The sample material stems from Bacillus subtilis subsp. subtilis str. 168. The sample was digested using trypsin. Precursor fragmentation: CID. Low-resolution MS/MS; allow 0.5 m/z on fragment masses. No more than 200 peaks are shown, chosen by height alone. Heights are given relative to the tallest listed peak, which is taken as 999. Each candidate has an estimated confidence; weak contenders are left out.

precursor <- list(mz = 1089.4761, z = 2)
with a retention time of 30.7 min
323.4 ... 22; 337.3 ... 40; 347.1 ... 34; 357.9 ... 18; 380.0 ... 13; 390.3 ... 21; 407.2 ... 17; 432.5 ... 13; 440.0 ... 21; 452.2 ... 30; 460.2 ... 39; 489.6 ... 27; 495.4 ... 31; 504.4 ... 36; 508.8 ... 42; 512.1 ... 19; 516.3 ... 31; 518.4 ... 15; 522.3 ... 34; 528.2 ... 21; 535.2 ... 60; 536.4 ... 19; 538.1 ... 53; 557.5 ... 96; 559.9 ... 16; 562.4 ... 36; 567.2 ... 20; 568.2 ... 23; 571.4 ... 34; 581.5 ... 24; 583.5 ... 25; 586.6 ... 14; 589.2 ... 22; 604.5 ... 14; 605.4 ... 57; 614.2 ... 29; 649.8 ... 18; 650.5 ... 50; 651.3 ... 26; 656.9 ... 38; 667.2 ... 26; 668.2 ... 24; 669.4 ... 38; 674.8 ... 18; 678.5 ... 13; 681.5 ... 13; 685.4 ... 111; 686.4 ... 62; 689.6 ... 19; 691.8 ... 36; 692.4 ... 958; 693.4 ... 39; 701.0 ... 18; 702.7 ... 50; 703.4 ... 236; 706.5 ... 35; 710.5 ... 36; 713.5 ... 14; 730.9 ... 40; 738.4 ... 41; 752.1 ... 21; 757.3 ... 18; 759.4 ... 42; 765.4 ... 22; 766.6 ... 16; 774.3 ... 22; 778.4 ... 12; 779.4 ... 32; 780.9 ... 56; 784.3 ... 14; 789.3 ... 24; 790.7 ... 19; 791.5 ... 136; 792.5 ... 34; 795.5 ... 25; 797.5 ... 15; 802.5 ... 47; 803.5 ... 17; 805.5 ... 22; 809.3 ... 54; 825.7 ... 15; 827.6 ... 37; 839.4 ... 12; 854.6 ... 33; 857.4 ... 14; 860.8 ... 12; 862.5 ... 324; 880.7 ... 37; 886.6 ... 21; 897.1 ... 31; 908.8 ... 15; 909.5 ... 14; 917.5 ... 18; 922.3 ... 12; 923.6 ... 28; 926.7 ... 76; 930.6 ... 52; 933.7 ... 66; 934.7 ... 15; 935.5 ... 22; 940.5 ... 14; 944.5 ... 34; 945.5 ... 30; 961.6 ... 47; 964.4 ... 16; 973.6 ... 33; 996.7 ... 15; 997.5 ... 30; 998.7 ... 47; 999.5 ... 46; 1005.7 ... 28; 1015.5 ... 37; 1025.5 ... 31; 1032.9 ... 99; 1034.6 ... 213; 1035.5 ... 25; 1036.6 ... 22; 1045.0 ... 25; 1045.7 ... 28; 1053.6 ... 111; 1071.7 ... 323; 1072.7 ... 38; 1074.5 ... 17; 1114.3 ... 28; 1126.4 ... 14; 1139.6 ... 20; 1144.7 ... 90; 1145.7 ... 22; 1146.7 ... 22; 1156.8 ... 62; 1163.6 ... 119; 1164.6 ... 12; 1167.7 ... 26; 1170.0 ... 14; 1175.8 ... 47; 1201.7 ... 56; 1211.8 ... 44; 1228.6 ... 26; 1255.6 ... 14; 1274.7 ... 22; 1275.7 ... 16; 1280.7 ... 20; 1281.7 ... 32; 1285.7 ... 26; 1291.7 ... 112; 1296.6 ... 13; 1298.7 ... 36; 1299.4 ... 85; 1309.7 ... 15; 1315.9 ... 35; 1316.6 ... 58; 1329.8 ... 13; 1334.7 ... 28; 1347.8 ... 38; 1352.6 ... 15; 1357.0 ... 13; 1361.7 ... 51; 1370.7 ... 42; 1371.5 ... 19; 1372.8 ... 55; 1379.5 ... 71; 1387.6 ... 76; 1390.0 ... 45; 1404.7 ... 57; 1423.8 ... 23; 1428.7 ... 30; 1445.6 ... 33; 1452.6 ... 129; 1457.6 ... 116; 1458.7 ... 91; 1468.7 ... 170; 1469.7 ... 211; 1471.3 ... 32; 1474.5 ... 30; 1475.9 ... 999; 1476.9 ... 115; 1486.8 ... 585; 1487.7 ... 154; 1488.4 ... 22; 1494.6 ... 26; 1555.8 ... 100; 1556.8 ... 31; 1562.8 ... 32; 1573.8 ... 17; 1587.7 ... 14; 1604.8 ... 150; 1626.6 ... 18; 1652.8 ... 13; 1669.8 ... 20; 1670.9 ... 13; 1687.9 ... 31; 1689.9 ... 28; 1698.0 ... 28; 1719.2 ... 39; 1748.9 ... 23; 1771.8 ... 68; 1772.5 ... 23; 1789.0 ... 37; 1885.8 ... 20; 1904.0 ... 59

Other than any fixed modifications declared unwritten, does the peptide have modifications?
None to report.

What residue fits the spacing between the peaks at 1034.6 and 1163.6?
Gap 129.0: glutamate (E), residue mass 129.0.

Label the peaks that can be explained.
1475.9 y14 | 692.4 y6 | 1486.8 b14 | 862.5 y8 | 703.4 b6 | 1034.6 y10 | 1469.7 b14-NH3 | 1468.7 b14-H2O | 1487.7 b14 isotope | 1604.8 y15 | 791.5 y7 | 1163.6 y11 | 1476.9 y14 isotope | 1291.7 y12 | 685.4 b6-H2O | 1555.8 b15-H2O | 1032.9 y19^2+ | 1144.7 b10 | 1387.6 b13 | 1771.8 b17-NH3 | 933.7 y9 | 1904.0 b18 | 1316.6 b12 | 605.4 y5 | 1370.7 b13-NH3 | 460.2 b4 | 693.4 y6 isotope | 1015.5 b9 | 792.5 y7 isotope | 1687.9 b16 | 997.5 b9-H2O | 1228.6 b11-NH3 | 1035.5 y10 isotope | 1274.7 y12-NH3 | 390.3 y3 | 1669.8 b16-H2O | 1371.5 b13-NH3 isotope | 1275.7 y12-NH3 isotope | 934.7 y9 isotope | 1670.9 b16-H2O isotope | 1164.6 y11 isotope

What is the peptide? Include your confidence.
NSEENEPSQETAAVSNTDQK
Confidence: 0.99

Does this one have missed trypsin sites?
No missed cleavages.

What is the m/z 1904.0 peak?
m/z 1904.0 represents b18, namely the first 18 residues (NSEENEPSQETAAVSNTD), charge 1+.

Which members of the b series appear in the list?
b4, b6, b9, b10, b12, b13, b14, b16 and b18.